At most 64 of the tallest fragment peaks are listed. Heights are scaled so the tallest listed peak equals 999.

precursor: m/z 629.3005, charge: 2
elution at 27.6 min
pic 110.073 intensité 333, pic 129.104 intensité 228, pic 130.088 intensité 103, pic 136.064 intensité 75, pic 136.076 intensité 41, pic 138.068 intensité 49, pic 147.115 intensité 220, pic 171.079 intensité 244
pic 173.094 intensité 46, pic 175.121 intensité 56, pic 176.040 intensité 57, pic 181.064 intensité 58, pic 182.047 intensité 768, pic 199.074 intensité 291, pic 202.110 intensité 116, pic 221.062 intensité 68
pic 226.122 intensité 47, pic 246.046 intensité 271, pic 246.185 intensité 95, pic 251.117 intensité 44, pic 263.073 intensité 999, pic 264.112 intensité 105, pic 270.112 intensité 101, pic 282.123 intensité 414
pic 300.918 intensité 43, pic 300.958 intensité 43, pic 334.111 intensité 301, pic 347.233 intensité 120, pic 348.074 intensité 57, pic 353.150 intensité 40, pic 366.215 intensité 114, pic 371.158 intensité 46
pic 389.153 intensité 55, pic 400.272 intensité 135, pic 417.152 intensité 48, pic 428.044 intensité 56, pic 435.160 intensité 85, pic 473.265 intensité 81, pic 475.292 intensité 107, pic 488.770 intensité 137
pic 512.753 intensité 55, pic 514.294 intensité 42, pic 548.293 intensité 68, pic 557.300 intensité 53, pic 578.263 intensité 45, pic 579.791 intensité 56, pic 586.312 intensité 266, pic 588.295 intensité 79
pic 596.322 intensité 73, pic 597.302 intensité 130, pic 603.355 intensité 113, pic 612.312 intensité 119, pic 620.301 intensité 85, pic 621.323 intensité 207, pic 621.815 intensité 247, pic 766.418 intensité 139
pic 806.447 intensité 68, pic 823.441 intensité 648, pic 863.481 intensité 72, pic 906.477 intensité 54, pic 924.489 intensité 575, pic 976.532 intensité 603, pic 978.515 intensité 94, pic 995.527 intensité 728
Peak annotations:
147.115  y(1) +K
246.185  y(2) +V
347.233  y(3) +T
475.292  y(4) +Q
603.355  y(5) +Q
766.418  y(6) +Y
823.441  y(7) +G
924.489  y(8) +T
995.527  y(9) +A
263.073  b(2) +DM(+15.99)
334.111  b(3) +A
435.160  b(4) +T
129.104  y(1)-H2O
130.088  y(1)-NH3
906.477  y(8)-H2O
199.074  b(2)-CH4SO
270.112  b(3)-CH4SO
371.158  b(4)-CH4SO
417.152  b(4)-H2O
597.302  precursor-CH4SO^2
620.301  precursor-H2O^2
173.094  internal AT
136.076  Imm-Y
Peptide call: DM(+15.99)ATGYQQTVK
Probability correct: 99%
Modified residues: oxidation on M2
Theoretical neutral mass: 1256.5707 Da
Precursor mass error: +12.5 ppm
Matched intensity: 49%
Protein match: Histidine--tRNA ligase (hisS, A0A9Q3XUP9)
Position in protein: 404-414
Neutral mass: 1256.586 Da
Stretches of unproven order: D1-M2

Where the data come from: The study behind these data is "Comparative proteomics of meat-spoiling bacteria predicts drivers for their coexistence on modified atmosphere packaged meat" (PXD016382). Enzyme: trypsin. Acquired on Q Exactive HF-X with HCD.